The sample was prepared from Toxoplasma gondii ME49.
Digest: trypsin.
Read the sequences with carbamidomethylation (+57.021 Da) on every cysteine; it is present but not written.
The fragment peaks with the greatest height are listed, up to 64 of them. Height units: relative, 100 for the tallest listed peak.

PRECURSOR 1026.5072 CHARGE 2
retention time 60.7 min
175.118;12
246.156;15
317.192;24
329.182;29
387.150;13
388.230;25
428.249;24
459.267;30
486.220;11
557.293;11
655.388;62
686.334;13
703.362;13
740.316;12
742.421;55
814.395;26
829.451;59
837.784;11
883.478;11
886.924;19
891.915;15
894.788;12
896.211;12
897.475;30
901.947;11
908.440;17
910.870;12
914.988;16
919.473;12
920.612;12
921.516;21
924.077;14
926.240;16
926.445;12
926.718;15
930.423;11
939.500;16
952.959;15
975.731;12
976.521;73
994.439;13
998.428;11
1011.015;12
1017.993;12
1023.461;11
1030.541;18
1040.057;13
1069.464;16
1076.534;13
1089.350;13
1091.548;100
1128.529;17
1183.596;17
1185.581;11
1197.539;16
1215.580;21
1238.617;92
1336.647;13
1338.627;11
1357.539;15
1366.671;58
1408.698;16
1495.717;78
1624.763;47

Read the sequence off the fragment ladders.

The 2+ precursor at m/z 1026.5072 corresponds to a neutral mass of 2051.000 Da.

y series read C-terminus first; origin at water plus a proton (19.018):
y1 175.118: +156.100 = R
y2 246.156: +71.038 = A
y3 317.192: +71.036 = A
y4 388.230: +71.038 = A
y5 459.267: +71.037 = A
y7 655.388: +196.121 = possibly P + V (order not shown)
y8 742.421: +87.033 = S
y9 829.451: +87.030 = S
y10 976.521: +147.070 = F
y11 1091.548: +115.027 = D
y12 1238.617: +147.069 = F
y13 1366.671: +128.054 = Q
y14 1495.717: +129.046 = E
y15 1624.763: +129.046 = E
Remainder from the last y ion to MH+: 427.24 = an open gap

Reading the b ions from the N-terminus, with a proton (1.007) as the start:
b? 329.182: +328.175 = an open gap
b? 428.249: +99.067 = V
b? 557.293: +129.044 = E
b? 686.334: +129.041 = E
b? 814.395: +128.061 = Q

The steps fix [328.175 Da]VEEQFDFSS[196.121 Da]AAAAR, where a mass stands for residues that they leave open.

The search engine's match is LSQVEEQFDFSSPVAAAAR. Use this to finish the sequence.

328.175 Da is LSQ, whose residues add up to 328.175.
196.121 Da is PV, whose residues add up to 196.121.
Total: 2050.996 Da calculated, 2051.000 Da from the precursor.

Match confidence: 0.99
Fragment matches: 1091.55 = y11+ | 1238.62 = y12+ | 1495.72 = y14+ | 976.52 = y10+ | 655.39 = y7+ | 829.45 = y9+ | 1366.67 = y13+ | 742.42 = y8+ | 1624.76 = y15+ | 459.27 = y5+ | 329.18 = b3+ | 814.40 = b7+ | 388.23 = y4+ | 428.25 = b4+ | 317.19 = y3+ | 246.16 = y2+ | 387.15 = internal EEQ | 686.33 = b6+ | 1017.99 = precursor-NH3++ | 926.45 = y17++ | 175.12 = y1+ | 486.22 = internal QVEE | 557.29 = b5+